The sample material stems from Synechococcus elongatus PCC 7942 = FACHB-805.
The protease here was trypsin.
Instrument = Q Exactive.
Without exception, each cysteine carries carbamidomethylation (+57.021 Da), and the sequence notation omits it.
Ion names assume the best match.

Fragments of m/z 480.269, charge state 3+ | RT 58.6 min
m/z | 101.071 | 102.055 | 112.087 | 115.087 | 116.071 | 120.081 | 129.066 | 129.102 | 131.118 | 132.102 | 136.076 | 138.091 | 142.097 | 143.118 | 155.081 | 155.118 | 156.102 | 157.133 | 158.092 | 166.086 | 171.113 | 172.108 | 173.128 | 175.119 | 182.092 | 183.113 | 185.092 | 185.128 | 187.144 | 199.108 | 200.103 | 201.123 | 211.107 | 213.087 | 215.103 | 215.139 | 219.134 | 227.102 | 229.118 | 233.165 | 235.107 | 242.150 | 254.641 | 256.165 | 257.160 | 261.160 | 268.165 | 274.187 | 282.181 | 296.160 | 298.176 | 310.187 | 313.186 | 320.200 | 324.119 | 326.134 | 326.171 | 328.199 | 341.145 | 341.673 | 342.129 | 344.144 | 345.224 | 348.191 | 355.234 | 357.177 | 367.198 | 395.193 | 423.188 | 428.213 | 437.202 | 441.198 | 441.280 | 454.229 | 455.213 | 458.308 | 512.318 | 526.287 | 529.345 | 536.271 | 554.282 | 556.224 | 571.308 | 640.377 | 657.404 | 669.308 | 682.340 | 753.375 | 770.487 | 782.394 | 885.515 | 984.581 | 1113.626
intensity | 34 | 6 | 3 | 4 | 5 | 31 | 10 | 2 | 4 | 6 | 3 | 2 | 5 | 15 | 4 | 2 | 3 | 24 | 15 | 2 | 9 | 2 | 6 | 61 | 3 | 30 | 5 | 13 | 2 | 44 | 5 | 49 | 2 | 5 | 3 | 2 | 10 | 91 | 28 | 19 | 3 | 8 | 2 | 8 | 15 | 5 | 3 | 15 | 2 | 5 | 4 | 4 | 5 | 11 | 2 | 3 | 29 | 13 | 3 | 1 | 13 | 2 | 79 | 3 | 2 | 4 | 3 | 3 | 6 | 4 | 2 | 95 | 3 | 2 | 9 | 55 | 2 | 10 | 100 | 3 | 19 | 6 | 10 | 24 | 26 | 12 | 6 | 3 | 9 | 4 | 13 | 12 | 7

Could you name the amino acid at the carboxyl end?
Arginine (R)

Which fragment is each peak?
175.12 [y1]; 274.19 [y2]; 345.22 [y3]; 458.31 [y4]; 529.35 [y5]; 657.40 [y6]; 770.49 [y7]; 885.52 [y8]; 984.58 [y9]; 1113.63 [y10]; 229.12 [b2]; 326.17 [b3]; 455.21 [b4]; 554.28 [b5]; 669.31 [b6]; 782.39 [b7]; 158.09 [y1-NH3]; 257.16 [y2-NH3]; 328.20 [y3-NH3]; 441.28 [y4-NH3]; 512.32 [y5-NH3]; 640.38 [y6-NH3]; 211.11 [b2-H2O]; 437.20 [b4-H2O]; 536.27 [b5-H2O]; 201.12 [a2]; 298.18 [a3]; 526.29 [a5]; 143.12 [int(AV-CO)]; 157.13 [int(AI-CO)]; 171.11 [int(AV)]; 172.11 [int(QA-CO)]; 185.09 [int(DP-CO)]; 185.13 [int(AI)]; 199.11 [int(PE-CO)]; 200.10 [int(QA)]; 213.09 [int(DP)]; 215.10 [int(VD)]; 227.10 [int(PE)]; 242.15 [int(LQ)]; 256.17 [int(AIA)]; 313.19 [int(LQA)]; 324.12 [int(DPE-H2O)]; 326.13 [int(EVD-H2O)]; 342.13 [int(DPE)]; 344.14 [int(EVD)]; 355.23 [int(AIAV)]; 357.18 [int(DLQ)]; 428.21 [int(DLQA)]; 441.20 [int(DPEV)]; 682.34 [int(PEVDLQ)]; 101.07 [imm(Q)]; 102.06 [imm(E)]; 112.09 [imm(R-NH3)]

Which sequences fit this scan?
LDPEVDLQAIAVR 0.99